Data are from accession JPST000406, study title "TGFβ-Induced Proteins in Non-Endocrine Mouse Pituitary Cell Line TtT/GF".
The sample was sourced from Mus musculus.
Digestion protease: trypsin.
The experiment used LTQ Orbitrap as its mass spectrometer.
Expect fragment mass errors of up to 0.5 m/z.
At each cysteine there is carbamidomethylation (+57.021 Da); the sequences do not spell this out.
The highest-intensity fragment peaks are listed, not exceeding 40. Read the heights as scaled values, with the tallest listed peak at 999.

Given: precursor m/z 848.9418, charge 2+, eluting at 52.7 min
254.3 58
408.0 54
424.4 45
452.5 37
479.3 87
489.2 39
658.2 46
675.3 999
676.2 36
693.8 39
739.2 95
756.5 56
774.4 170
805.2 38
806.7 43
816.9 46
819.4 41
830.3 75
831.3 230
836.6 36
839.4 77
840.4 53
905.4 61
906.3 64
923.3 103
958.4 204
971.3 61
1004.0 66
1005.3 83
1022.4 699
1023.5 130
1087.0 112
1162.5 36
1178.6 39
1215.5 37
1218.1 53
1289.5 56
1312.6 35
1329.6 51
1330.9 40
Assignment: DHDNQEIAVPVANLR(+6.02) (prob. 99%)
Elemental formula: C65[13C]6H115N23O25; Mass error: +3.2 ppm; Cleavages seen: 7 of 14; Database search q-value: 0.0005; Protein: Nucleoplasmin-3 (Npm3, Q9CPP0); Location: 88-102; Neutral mass: 1695.869 Da; Residues the ladder does not order: D1-D3, Q5-E6, I7-A8, P10-V11, N13-R15
Fragment ions:
675.3	y6
1022.4	b9
958.4	y9
774.4	y7
1023.5	b9 isotope
923.3	b8
739.2	b6
479.3	y4
1005.3	b9-NH3
906.3	b8-NH3
905.4	b8-H2O
1289.5	b12
756.5	y7-H2O
408.0	y3
1329.6	y12
658.2	y6-NH3
1215.5	y11
676.2	y6 isotope
1312.6	y12-NH3